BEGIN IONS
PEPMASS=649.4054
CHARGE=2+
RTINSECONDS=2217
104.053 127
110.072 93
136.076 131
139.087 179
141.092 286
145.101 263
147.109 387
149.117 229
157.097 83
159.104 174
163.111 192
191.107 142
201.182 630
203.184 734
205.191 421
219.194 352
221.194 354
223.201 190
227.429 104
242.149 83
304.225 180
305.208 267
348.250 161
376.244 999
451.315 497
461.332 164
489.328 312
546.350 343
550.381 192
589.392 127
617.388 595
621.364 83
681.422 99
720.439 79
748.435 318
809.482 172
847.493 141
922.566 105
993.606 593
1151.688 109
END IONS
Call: [iTRAQ8plex]-ALGAMVK[iTRAQ8plex]
Confidence: 0.99
Could also be: none found
Error: -6.7 ppm
Cleavages seen: 6 of 6
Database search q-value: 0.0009
Order not fixed by the main ion series: none
Fragment matches: 451.315 y1, 550.381 y2, 681.422 y3, 809.482 y5, 922.566 y6, 376.244 b1, 489.328 b2, 546.350 b3, 617.388 b4, 748.435 b5, 847.493 b6, 348.250 a1, 461.332 a2, 589.392 a4, 242.149 LGA internal, 104.053 Imm-M, 305.208 tag ion

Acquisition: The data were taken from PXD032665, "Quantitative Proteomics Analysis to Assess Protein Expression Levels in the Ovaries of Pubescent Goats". organism=Capra hircus. Sample details: strain: Anhui white goat; material: ovary; itraq mix: prepubertal and pubertal ovaries. Cleaved with trypsin. Instrument used: Q Exactive HF.